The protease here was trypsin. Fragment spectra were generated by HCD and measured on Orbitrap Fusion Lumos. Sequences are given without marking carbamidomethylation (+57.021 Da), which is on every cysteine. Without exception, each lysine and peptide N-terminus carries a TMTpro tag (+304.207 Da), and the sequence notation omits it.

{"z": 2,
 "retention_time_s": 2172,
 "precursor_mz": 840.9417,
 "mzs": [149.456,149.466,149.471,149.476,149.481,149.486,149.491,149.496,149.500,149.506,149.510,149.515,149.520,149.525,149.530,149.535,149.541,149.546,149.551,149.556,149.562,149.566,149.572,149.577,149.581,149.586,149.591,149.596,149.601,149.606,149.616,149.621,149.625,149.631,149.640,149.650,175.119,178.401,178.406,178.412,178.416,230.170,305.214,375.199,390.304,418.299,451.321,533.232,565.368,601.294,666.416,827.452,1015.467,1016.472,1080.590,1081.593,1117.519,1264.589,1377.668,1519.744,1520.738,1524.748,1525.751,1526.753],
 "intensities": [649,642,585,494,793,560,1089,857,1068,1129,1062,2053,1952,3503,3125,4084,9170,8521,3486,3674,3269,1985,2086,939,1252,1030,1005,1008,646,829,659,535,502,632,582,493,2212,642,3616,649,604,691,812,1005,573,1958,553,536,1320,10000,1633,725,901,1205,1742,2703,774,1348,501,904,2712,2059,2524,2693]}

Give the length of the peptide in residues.
It contains 12 residues.

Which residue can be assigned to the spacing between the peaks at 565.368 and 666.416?
Gap 101.048: threonine (T), residue mass 101.048.

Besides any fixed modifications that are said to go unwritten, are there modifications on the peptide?
No, there is none to report.

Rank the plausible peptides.
#1 LFTPTTDPEAER, probability 99%

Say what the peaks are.
175.119  y1
305.214  whole tag
375.199  y3
390.304  a1
418.299  b1
565.368  b2
601.294  y5
666.416  b3
1015.467  y9
1080.590  b7

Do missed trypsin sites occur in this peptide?
No missed cleavages.